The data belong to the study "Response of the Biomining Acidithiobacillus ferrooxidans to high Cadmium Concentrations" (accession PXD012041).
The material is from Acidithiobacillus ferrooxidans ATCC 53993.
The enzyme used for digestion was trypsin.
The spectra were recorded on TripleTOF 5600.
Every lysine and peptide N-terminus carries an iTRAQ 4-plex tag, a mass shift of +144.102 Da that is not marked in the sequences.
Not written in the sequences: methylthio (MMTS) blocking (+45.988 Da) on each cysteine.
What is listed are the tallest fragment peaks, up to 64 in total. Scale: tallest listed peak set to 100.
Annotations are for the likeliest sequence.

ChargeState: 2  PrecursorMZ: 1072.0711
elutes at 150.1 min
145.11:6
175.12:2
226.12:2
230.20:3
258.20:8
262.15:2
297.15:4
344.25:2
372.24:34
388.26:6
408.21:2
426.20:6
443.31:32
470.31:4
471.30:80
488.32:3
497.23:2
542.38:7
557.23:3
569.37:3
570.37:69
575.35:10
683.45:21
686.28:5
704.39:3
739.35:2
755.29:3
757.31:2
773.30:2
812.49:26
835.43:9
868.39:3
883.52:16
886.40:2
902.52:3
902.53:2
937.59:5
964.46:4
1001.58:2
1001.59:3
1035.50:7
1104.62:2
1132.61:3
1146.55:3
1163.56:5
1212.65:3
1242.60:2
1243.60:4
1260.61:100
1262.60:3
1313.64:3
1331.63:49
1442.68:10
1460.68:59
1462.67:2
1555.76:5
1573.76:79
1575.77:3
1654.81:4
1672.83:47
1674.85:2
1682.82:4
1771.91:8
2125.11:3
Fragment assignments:
mz,ion
175.12,y1
230.20,a1
262.15,y2
297.15,internal APQ
372.24,b2
443.31,a3
470.31,y4-H2O
471.30,b3
488.32,y4
542.38,a4
557.23,internal PQAEM
570.37,b4
575.35,y5
683.45,b5
704.39,y6
812.49,b6
835.43,y7
883.52,b7
964.46,y8
1035.50,y9
1146.55,y10-NH3
1163.56,y10
1242.60,y11-H2O
1243.60,y11-NH3
1260.61,y11
1313.64,y12-H2O
1331.63,y12
1442.68,y13-H2O
1460.68,y13
1555.76,y14-H2O
1573.76,y14
1654.81,y15-H2O
1672.83,y15
1771.91,y16
Leading candidate: LNVVIEAPQAEMESIISR
Estimated confidence: 99%
Alternative assignments: none
PTMs: only the fixed ones
Molecular formula: C90[13C]3H159N24[15N]O30S
Intensity explained: 88%
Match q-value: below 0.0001
Species: Acidithiobacillus ferrooxidans
Residues the ladder does not order: L1-N2